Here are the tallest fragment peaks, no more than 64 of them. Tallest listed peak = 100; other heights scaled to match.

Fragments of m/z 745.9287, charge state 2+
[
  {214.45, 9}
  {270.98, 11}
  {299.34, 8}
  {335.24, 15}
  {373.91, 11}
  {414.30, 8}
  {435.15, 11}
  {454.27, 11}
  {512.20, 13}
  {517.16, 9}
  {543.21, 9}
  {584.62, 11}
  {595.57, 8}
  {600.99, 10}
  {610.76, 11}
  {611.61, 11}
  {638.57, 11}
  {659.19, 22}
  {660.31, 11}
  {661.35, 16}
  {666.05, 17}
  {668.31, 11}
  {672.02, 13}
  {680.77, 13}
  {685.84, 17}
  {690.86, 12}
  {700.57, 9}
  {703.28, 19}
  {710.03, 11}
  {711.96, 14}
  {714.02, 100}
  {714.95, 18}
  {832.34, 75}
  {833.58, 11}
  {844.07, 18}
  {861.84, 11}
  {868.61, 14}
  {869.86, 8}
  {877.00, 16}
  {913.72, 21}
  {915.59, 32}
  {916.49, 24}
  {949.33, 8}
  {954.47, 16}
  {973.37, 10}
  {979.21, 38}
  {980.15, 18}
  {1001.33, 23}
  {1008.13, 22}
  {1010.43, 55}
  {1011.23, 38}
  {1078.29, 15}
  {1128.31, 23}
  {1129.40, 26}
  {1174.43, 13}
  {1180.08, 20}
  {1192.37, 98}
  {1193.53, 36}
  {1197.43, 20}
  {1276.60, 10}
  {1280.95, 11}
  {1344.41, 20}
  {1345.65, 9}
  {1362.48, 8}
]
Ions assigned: 832.34 [y8], 979.21 [y9 +M[Oxidation]], 1078.29 [y10 +V], 1192.37 [y11 +N], 512.20 [b4], 659.19 [b5 +M[Oxidation]], 1197.43 [b11], 1344.41 [b12 +F], 517.16 [y5-H2O], 1174.43 [y11-H2O], 270.98 [a2], 660.31 [b5 iso1], 980.15 [y9 iso1], 1193.53 [y11 iso1]
Likeliest peptide: [Carbamidomethyl]-IKNVM[Oxidation]PLSAGLFK (likely)

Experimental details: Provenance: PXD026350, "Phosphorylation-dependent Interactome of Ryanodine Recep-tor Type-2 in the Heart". The sample was obtained from Mus musculus. The sample: material: heart ventricle lysate. Enzymatic digestion was performed using trypsin. Mass spectrometer LTQ Orbitrap Discovery, fragmentation CID. MS2 resolution: low (0.5 m/z tolerance).